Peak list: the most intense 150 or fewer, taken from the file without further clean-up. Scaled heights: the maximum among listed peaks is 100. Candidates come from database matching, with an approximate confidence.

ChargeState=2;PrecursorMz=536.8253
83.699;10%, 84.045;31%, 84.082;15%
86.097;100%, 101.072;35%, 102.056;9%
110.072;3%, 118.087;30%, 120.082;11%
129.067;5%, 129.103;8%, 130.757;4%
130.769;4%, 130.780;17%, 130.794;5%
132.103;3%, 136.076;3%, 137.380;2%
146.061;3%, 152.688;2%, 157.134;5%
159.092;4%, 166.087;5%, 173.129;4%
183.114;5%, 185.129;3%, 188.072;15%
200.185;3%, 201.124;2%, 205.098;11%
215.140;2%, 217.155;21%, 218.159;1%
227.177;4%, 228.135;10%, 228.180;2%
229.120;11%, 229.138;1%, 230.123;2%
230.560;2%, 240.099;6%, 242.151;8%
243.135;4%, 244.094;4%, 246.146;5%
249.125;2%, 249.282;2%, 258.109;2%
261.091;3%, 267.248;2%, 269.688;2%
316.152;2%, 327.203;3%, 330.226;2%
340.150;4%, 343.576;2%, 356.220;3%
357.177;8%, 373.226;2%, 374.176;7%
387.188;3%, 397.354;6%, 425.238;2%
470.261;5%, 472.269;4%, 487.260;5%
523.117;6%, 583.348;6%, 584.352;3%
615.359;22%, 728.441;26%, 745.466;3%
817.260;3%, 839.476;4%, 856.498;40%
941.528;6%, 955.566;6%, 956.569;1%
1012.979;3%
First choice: KIMELLQVV
Match confidence: 0.99
Modifications: none
Precursor error: -0.1 ppm
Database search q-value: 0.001
Protein: Ankyrin repeat domain-containing protein 27 (ANKRD27, Q96NW4)
Residues: 888-896
Order not shown by the fragments: K1-M3, E4-L5
Interpreted peaks: 86.10 Imm-L/I, 856.50 b7, 101.07 Imm-Q, 84.05 Imm-E-H2O, 118.09 y1, 728.44 b6, 615.36 b5, 217.16 y2, 84.08 Imm-K-NH3, 102.06 Imm-E, 374.18 internal IME, 955.57 b8, 487.26 internal IMEL, 839.48 b7-NH3, 356.22 internal ELL, 327.20 y3-H2O, 373.23 b3, 956.57 b8 M+1, 218.16 y2 M+1

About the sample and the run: This sample is of Homo sapiens origin. About 98 million thawed leukemic blasts were snap-frozen. MHC class I peptides were immunopurified and analysed by label-free LC-MS/MS on a Q Exactive HF, mostly in two technical replicates per sample. Sample details: material: leukemic blasts; clinical group: acute myeloid leukemia; extract: MHC class I peptides. The experiment did not involve protease digestion of the sample. The spectra were recorded on Q Exactive HF.